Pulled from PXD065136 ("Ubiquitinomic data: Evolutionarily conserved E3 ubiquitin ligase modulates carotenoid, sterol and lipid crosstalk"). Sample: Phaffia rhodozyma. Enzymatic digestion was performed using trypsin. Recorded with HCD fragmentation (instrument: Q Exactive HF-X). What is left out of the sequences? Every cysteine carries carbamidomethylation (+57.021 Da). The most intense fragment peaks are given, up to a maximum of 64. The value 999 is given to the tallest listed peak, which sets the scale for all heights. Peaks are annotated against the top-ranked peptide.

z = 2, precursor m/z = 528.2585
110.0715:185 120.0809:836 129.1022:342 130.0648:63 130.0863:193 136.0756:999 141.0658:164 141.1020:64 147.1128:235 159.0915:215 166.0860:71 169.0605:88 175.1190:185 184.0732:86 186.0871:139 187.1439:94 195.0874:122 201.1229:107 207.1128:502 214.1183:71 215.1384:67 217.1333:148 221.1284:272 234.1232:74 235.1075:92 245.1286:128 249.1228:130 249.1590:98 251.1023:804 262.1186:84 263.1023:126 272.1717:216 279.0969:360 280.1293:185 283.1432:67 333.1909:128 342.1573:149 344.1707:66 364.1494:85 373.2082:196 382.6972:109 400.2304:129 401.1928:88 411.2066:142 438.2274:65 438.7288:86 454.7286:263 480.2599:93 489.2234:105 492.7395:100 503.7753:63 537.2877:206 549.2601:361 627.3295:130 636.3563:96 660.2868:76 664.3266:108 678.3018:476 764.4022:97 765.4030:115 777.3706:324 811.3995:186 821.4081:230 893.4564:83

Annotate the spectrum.
y1 147.1128
y2 333.1909
y3 480.2599
y4 627.3295
y5++ 382.6972
y6 821.4081
y6++ 411.2066
y7++ 492.7395
b2 235.1075
y1-H2O 129.1022
y1-NH3 130.0863
a2 207.1128
int GHF 342.1573
int GHFF 489.2234
H immonium 110.0715
F immonium 120.0809
Y immonium 136.0756
W immonium 159.0915

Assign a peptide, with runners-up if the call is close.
{"AYGHFFWK": "99%"}